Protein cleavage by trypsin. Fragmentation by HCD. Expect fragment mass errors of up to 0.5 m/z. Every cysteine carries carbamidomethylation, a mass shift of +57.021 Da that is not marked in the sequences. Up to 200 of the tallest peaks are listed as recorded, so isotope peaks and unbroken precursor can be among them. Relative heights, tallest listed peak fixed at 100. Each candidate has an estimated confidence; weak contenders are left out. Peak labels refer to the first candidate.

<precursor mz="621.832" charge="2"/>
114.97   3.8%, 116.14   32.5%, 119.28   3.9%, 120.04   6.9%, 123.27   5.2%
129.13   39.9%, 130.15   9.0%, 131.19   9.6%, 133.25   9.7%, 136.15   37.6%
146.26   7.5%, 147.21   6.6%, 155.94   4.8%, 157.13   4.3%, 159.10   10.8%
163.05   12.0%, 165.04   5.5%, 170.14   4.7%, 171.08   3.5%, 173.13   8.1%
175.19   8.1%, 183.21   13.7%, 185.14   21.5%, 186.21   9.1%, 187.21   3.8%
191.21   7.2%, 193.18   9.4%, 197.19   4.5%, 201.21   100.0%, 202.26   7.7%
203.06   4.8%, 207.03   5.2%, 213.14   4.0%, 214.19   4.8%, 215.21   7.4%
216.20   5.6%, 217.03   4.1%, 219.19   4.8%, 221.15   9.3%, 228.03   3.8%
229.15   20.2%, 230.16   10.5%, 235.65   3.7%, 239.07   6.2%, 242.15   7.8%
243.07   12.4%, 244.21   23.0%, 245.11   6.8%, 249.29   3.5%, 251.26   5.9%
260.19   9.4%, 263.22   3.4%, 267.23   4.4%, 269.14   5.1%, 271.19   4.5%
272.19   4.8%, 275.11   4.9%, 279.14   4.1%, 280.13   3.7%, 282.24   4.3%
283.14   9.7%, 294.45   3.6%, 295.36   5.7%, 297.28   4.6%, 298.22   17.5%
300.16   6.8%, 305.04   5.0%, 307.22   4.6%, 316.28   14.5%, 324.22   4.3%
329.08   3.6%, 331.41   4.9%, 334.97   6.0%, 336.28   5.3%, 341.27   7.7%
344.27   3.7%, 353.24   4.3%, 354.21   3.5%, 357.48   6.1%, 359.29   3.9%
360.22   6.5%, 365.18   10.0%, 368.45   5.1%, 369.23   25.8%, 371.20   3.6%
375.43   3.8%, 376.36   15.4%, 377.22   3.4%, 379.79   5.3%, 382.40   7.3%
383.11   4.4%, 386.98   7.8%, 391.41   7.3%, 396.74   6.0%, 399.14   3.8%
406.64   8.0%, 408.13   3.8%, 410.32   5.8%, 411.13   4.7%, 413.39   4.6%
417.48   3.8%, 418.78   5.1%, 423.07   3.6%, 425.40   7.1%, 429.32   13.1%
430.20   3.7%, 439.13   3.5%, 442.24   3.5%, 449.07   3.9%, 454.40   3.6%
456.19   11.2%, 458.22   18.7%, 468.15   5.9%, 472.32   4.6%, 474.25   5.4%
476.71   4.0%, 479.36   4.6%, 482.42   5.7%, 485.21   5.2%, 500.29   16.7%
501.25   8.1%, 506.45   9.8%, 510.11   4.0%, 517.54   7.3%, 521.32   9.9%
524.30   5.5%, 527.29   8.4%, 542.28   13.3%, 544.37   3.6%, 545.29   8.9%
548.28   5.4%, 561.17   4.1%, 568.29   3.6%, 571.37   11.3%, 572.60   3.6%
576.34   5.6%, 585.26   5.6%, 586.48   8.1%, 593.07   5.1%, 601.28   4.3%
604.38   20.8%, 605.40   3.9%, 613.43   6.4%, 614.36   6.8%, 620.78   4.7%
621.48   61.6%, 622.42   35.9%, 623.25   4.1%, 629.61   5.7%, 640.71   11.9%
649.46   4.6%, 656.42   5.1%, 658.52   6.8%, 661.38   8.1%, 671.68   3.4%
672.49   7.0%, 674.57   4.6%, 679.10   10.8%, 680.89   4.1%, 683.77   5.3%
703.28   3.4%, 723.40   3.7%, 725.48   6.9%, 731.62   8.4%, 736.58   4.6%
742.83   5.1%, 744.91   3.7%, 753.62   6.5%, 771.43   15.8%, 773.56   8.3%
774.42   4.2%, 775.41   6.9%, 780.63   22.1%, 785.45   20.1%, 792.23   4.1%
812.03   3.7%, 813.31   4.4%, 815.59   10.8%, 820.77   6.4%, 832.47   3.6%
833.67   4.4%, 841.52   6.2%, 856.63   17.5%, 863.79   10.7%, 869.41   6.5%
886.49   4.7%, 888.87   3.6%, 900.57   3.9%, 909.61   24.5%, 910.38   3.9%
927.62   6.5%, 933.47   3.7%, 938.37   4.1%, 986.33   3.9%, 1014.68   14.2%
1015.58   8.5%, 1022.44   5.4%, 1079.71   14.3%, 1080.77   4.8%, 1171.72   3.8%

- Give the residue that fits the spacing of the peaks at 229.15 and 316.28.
  Here the gap is 87.13, a match for serine (S) with its residue mass of 87.03.

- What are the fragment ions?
  116.14 → y1
244.21 → y2
672.49 → y6
785.45 → y7
856.63 → y8
927.62 → y9
1014.68 → y10
229.15 → b2
316.28 → b3
458.22 → b5
571.37 → b6
886.49 → b9
298.22 → b3-18
369.23 → b4-18
201.21 → a2
1015.58 → y10 isotope

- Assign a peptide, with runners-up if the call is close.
  DISAAIDEALKP
Confidence: very strong, 99%
Other contenders: none

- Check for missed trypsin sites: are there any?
  Zero missed sites.

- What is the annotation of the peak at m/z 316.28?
  For m/z 316.28, the assignment is b3: the first 3 residues (DIS), charge 1+.

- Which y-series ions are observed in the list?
  y1, y2, y6, y7, y8, y9 and y10.